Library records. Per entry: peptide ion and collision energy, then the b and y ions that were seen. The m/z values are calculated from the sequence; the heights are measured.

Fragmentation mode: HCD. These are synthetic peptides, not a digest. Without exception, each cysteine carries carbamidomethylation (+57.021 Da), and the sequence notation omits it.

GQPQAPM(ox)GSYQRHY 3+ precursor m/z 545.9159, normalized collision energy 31
182.08 = 115 = y1; 186.09 = 618 = b2;
302.15 = 7 = y4++; 319.14 = 65 = y2;
383.69 = 19 = y5++; 411.20 = 4 = b4;
427.20 = 15 = y6++; 455.71 = 22 = y7++;
475.24 = 44 = y3; 529.23 = 31 = y8++;
577.76 = 524 = y9++; 603.30 = 96 = y4;
613.27 = 496 = y10++; 677.30 = 100 = y11++;
725.83 = 999 = y12++; 726.32 = 817 = b7;
766.36 = 52 = y5; 853.40 = 22 = y6;
910.42 = 71 = y7; 1057.45 = 17 = y8;
1154.50 = 175 = y9; 1225.54 = 69 = y10

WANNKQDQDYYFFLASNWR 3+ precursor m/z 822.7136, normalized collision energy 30
175.12 = 101 = y1; 258.12 = 143 = b2;
361.20 = 121 = y2; 372.17 = 65 = b3;
475.24 = 139 = y3; 550.74 = 262 = b9++;
562.27 = 507 = y4; 614.30 = 48 = b5;
632.27 = 165 = b10++; 633.31 = 999 = y5;
713.80 = 109 = b11++; 746.39 = 855 = y6;
857.39 = 74 = b7; 893.46 = 920 = y7;
1040.53 = 819 = y8; 1100.48 = 177 = b9;
1203.59 = 313 = y9; 1263.54 = 92 = b10;
1366.66 = 50 = y10; 1426.60 = 72 = b11

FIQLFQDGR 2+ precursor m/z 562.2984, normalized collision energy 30
175.12 = 23 = y1; 232.14 = 279 = y2;
238.12 = 10 = y4++; 261.16 = 294 = b2;
311.65 = 73 = y5++; 347.17 = 137 = y3;
389.22 = 384 = b3; 432.22 = 39 = y7++;
475.23 = 244 = y4; 488.76 = 17 = y8++;
502.30 = 44 = b4; 622.29 = 694 = y5;
735.38 = 732 = y6; 863.44 = 999 = y7;
976.52 = 42 = y8

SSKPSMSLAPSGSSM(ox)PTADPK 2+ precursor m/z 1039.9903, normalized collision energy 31
147.11 = 82 = y1; 244.17 = 999 = y2;
303.17 = 33 = b3; 359.19 = 34 = y3;
400.22 = 22 = b4; 618.29 = 53 = b6;
628.33 = 206 = y6; 705.32 = 41 = b7;
818.41 = 83 = b8; 888.91 = 36 = y18++;
889.44 = 222 = b9; 952.96 = 34 = y19++;
1190.54 = 308 = y12; 1217.58 = 24 = b13;
1261.57 = 132 = y13; 1374.66 = 19 = y14;
1451.65 = 31 = b15; 1461.69 = 25 = y15;
1776.81 = 33 = y18; 1835.81 = 107 = b19

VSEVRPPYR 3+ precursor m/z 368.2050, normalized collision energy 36
175.12 = 723 = y1; 187.11 = 219 = b2;
266.65 = 256 = y4++; 338.18 = 47 = y2;
394.23 = 485 = y6++; 435.24 = 195 = y3;
458.75 = 98 = y7++; 502.27 = 498 = y8++;
532.29 = 999 = y4

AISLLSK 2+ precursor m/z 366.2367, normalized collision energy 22
147.11 = 15 = y1; 185.13 = 253 = b2;
234.14 = 99 = y2; 272.16 = 19 = b3;
274.18 = 6 = y5++; 330.72 = 33 = y6++;
347.23 = 75 = y3; 385.24 = 4 = b4;
460.31 = 41 = y4; 498.33 = 1 = b5;
547.34 = 999 = y5; 585.36 = 1 = b6;
660.43 = 34 = y6